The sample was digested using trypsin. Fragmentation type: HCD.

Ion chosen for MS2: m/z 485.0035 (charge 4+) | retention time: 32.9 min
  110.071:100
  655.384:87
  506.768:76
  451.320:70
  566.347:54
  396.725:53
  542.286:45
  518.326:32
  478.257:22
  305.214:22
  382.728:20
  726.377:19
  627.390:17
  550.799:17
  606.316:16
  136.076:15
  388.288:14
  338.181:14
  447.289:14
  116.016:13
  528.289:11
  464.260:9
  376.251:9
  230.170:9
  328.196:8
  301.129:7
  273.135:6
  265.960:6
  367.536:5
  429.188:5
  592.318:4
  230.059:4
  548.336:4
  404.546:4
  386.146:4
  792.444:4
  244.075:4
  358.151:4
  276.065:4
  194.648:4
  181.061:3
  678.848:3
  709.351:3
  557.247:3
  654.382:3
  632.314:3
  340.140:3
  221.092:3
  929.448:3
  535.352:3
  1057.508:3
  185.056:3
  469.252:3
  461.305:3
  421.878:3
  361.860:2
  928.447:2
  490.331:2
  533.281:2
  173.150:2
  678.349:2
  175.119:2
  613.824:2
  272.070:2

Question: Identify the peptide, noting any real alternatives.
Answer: (+304.21)-AAAHHYGAQC(+57.02)DK(+304.21) (prob. 0.99)

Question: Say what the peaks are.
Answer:
110.071  imm. H
136.076  imm. Y
221.092  internal-YG
273.135  internal-HY-CO
276.065  internal-C(+57.02)D
301.129  internal-HY
305.214  whole tag
328.196  b(4)++
338.181  b(7)+++
358.151  internal-HYG
361.860  b(8)+++
376.251  b(1)+
396.725  b(5)++
404.546  b(9)+++
429.188  internal-HYGA
447.289  b(2)+
451.320  y(1)+
469.252  b(6)-H2O++
478.257  b(6)++
490.331  a(3)+
506.768  b(7)++
518.326  b(3)+
533.281  b(8)-H2O++
542.286  b(8)++
548.336  y(2)-H2O+
566.347  y(2)+
606.316  b(9)++
627.390  a(4)+
655.384  b(4)+
709.351  y(3)-NH3+
726.377  y(3)+
792.444  b(5)+

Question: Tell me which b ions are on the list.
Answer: b1, b2, b3, b4, b5, b6, b7, b8 and b9.

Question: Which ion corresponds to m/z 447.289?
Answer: m/z 447.289 = b(2)+; the first 2 residues (AA), charge 1+.

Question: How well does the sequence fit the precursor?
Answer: Calculation gives m/z 485.0040, hence an error of -1.1 ppm.

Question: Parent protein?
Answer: NADH dehydrogenase [ubiquinone] 1 alpha subcomplex subunit 8 (Ndufa8, Q9DCJ5, Mus musculus), residues 27 to 38.